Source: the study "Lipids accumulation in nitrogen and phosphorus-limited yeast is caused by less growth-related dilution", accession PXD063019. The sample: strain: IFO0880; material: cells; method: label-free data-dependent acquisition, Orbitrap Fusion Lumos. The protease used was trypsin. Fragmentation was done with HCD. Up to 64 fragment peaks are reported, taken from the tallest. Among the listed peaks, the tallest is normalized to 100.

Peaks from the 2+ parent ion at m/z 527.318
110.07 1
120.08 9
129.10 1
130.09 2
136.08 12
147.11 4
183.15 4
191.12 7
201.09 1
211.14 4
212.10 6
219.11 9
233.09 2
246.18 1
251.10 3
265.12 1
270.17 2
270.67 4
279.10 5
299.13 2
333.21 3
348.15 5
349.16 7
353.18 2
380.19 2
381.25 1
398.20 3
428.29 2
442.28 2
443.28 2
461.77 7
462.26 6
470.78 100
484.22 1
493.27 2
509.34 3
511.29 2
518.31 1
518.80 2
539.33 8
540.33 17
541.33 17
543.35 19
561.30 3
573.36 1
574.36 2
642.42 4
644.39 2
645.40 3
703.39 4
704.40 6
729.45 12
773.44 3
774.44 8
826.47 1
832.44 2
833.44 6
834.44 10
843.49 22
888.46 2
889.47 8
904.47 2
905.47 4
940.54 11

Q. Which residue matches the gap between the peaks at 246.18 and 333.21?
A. Measured gap 87.03 versus residue mass 87.03: a match to serine (S).

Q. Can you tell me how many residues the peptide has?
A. It contains 10 residues.

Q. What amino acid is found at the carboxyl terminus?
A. Residue: lysine (K).

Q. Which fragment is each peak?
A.
y1 +K	147.11
y2 +V	246.18
y3 +S	333.21
y5 +PI	543.35
y6 +V	642.42
y7 +S	729.45
y8 +N	843.49
y9 +P	940.54
y9^2+	470.78
b2 +IP	211.14
b5 +NSV	511.29
y1-H2O	129.10
y1-NH3	130.09
y4-H2O	428.29
y8-NH3	826.47
y9-H2O^2+	461.77
y9-NH3^2+	462.26
b5-H2O	493.27
b7-NH3	704.40
a2	183.15
precursor-H2O^2+	518.31
precursor-NH3^2+	518.80
internal PN	212.10
internal PNS	299.13
internal PNSV	398.20

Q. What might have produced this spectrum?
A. IPNSVPISVK
Confidence: 0.99